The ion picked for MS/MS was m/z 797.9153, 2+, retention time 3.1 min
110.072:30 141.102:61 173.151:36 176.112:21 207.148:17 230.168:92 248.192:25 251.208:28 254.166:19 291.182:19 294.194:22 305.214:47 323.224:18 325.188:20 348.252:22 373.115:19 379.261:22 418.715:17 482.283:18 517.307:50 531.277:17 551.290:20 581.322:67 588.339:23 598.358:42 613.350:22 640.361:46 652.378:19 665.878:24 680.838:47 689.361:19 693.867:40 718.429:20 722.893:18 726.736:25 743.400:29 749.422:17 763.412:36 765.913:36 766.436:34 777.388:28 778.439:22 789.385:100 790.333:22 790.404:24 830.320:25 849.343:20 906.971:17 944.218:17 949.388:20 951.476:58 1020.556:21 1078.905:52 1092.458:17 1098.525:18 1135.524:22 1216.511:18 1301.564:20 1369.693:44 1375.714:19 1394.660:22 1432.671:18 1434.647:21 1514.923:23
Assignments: b2+ +[TMTpro]-FE = 581.322 | y4-NH3+ = 763.412 | b6-CH4SO+ = 951.476 | a3+ = 640.361 | cleaved tag = 305.214
Putative peptide: [TMTpro]-FESM[Oxidation]AEEK[TMTpro] (confidence 0.60)

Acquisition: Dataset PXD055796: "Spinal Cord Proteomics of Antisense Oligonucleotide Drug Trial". The sample analysed here came from Homo sapiens. Conditions of this sample: run type: fraction series; material: spinal cord tissue; extract: high-pH reversed-phase peptide fraction; fraction: 57. The peptides result from digestion with trypsin. MS2 spectra: HCD, acquired on Orbitrap Astral.